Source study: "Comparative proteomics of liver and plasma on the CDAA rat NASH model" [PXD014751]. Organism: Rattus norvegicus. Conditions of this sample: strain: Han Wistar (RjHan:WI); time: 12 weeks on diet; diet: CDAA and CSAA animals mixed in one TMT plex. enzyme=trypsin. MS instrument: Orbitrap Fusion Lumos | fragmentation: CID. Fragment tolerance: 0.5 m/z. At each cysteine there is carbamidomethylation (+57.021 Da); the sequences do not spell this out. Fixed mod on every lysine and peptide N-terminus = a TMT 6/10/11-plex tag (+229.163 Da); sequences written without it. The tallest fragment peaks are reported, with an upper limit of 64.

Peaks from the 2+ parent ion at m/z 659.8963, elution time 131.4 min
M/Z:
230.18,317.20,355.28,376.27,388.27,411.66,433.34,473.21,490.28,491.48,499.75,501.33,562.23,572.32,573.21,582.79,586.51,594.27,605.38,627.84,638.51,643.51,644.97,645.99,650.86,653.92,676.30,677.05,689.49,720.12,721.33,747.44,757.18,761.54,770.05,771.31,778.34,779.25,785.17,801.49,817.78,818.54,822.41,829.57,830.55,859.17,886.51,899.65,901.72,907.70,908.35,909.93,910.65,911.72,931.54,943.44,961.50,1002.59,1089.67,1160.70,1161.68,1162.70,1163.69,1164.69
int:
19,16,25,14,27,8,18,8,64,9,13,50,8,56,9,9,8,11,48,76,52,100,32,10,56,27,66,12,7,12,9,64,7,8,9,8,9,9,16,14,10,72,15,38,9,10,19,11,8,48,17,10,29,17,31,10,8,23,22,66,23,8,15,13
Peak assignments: 376.27 -> y_1 +K, 433.34 -> y_2 +G, 490.28 -> y_3 +G, 676.30 -> y_4 +W, 747.44 -> y_5 +A, 818.54 -> y_6 +A, 931.54 -> y_7 +L, 1002.59 -> y_8 +A, 317.20 -> b_1 +S, 388.27 -> b_2 +A, 501.33 -> b_3 +L, 572.32 -> b_4 +A, 643.51 -> b_5 +A, 829.57 -> b_6 +W, 886.51 -> b_7 +G, 943.44 -> b_8 +G, 473.21 -> y_3-NH3 or a_3, 801.49 -> y_6-NH3 or a_6, 650.86 -> precursor-H2O 2+, 491.48 -> y_3 13C, 573.21 -> b_4 13C, 830.55 -> b_6 13C
Leading candidate: SALAAWGGK
Conf.: 0.99
PTMs: only the fixed ones | Elemental formula: C55[13C]8H101N13[15N]2O15 | From protein: Fructose-bisphosphate aldolase B (Aldob, P00884) | Precursor neutral mass: 1317.778 Da | Residues whose order the peaks leave open: none